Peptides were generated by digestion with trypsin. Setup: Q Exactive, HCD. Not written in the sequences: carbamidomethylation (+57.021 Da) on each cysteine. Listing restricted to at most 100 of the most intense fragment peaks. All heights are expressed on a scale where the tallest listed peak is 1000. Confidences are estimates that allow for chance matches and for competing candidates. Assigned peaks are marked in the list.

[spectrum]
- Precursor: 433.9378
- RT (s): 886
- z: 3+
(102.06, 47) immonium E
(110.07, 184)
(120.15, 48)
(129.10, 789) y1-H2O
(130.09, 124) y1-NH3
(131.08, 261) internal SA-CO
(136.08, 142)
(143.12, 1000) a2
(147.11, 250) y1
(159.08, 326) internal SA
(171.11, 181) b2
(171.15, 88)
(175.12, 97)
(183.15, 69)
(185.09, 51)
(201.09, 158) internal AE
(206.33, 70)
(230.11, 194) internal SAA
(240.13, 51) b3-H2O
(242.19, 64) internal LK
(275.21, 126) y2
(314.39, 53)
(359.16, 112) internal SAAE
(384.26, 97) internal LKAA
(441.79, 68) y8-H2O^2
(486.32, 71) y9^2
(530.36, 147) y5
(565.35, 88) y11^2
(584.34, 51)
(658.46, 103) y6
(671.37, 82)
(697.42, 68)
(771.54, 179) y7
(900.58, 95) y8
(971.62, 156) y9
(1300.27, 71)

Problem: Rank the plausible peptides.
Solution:
1) AVSAAELKAALKK 99%

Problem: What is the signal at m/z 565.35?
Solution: The identity of the m/z 565.35 peak is y11^2: the last 11 residues (SAAELKAALKK), charge 2+.